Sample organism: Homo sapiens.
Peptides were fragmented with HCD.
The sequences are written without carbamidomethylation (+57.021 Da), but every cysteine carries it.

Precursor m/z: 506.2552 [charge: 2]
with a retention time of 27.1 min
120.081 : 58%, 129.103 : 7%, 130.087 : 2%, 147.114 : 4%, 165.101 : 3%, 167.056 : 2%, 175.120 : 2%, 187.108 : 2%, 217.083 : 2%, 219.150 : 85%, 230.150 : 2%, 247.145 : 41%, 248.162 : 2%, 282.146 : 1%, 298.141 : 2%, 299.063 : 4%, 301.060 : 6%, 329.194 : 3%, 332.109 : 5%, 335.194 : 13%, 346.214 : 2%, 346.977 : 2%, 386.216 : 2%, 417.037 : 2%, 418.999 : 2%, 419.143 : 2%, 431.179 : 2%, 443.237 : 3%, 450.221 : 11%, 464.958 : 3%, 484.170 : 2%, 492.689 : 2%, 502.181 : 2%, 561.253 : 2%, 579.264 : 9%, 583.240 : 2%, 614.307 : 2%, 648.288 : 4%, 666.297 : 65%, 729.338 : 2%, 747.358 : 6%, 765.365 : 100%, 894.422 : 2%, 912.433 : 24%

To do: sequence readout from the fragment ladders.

Since the precursor at m/z 506.2552 has charge 2+, its neutral mass is 1010.496 Da.

y ladder, starting at 19.018 for water plus a proton, read from the C-terminus:
y1 147.114: +128.096 = K
y2 248.162: +101.048 = T
y3 335.194: +87.032 = S
y4 450.221: +115.027 = D
y5 579.264: +129.043 = E
y6 666.297: +87.033 = S
y7 765.365: +99.068 = V
y8 912.433: +147.068 = F
From the last y ion to the intact peptide (MH+): 99.07 = V

b ions: N-terminus first, starting mass one proton (1.007):
b2 247.145: +246.138 = possibly F + V (order not shown)
b3 346.214: +99.069 = V

Assigned peptide VFVSEDSTK, theoretical mass 1010.492 Da.

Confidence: confident, 99%
Peak labels: 120.081 -> imm F | 129.103 -> y1-H2O | 130.087 -> y1-NH3 | 147.114 -> y1 | 187.108 -> internal VS | 217.083 -> internal SE | 219.150 -> a2 | 230.150 -> y2-H2O | 247.145 -> b2 | 248.162 -> y2 | 332.109 -> internal SED | 335.194 -> y3 | 346.214 -> b3 | 419.143 -> internal SEDS | 431.179 -> internal VSED | 450.221 -> y4 | 561.253 -> y5-H2O | 579.264 -> y5 | 648.288 -> y6-H2O | 666.297 -> y6 | 747.358 -> y7-H2O | 765.365 -> y7 | 894.422 -> y8-H2O | 912.433 -> y8